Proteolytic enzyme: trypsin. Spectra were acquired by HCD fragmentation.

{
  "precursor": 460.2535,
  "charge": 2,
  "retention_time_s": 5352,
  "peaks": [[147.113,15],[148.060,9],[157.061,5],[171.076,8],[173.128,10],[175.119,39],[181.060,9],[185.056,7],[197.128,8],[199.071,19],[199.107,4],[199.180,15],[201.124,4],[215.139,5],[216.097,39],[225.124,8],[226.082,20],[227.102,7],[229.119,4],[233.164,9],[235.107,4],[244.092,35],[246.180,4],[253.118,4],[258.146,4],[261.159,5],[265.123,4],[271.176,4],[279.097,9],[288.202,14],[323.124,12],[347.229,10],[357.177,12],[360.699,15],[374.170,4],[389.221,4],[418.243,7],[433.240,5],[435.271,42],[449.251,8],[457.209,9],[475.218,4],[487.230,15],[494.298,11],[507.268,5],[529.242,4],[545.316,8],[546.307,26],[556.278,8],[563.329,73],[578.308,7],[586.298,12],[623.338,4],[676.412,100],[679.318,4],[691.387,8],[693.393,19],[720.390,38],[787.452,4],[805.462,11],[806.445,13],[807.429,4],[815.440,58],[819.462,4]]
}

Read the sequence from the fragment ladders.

The precursor appears at m/z 460.2535 with charge 2+; its neutral mass is 918.492 Da.

From a start of water plus a proton (19.018), the y ions read from the C-terminal end:
y1 175.119: +156.101 = R
y2 288.202: +113.083 = L/I
y3 435.271: +147.069 = F
y4 563.329: +128.058 = Q
y5 676.412: +113.083 = L/I
y6 805.462: +129.050 = E
The last y ion falls 114.04 short of MH+, which corresponds to N

In the b series, reading runs from the N-terminus and begins at a proton (1.007):
b2 244.092: +243.085 = possibly D + Q, or E + N, or G + W
b3 357.177: +113.085 = L/I

Matched to NELQFLR, 918.492 Da calc. The masses do not tell L from I, so that choice is not read from the ladders.

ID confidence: 0.99
Matched peaks:
* 175.12 = y1
* 216.10 = a2
* 226.08 = b2-H2O
* 233.16 = int FL-CO
* 244.09 = b2
* 261.16 = int FL
* 271.18 = y2-NH3
* 288.20 = y2
* 357.18 = b3
* 389.22 = int LQF
* 418.24 = y3-NH3
* 435.27 = y3
* 545.32 = y4-H2O
* 546.31 = y4-NH3
* 563.33 = y4
* 676.41 = y5
* 787.45 = y6-H2O
* 805.46 = y6